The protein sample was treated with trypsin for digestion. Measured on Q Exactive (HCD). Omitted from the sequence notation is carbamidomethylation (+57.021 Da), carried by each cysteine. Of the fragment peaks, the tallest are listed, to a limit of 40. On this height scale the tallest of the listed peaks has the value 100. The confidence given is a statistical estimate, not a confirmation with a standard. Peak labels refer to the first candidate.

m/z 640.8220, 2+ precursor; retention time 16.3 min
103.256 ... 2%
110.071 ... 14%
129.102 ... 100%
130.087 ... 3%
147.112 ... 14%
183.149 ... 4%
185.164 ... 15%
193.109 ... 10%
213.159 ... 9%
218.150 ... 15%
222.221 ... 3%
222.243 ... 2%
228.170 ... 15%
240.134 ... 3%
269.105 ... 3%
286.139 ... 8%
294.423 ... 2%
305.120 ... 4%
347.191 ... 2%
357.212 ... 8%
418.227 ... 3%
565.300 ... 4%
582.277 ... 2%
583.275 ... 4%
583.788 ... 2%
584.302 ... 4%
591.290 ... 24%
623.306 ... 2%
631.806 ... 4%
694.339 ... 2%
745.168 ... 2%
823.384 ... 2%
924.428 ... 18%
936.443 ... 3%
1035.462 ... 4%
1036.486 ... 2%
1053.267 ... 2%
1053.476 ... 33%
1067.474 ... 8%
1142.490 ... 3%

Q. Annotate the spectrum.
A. 147.112 (y1) | 218.150 (y2) | 347.191 (y3) | 418.227 (y4) | 565.300 (y5) | 694.339 (y6) | 823.384 (y7) | 924.428 (y8) | 1053.476 (y9) | 591.290 (y10 2+) | 228.170 (b2) | 357.212 (b3) | 129.102 (y1-H2O) | 130.087 (y1-NH3) | 1035.462 (y9-H2O) | 582.277 (y10-H2O 2+) | 631.806 (parent-H2O 2+)

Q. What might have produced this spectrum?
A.
1. VKETEEFAEAK [very high, 99%]

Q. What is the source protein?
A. Uncharacterized protein (PSYICH_LOCUS7382, A0A9P0GE83), residues 135 to 145.

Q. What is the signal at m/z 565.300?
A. m/z 565.300, ion y5, the last 5 residues (FAEAK), charge 1+.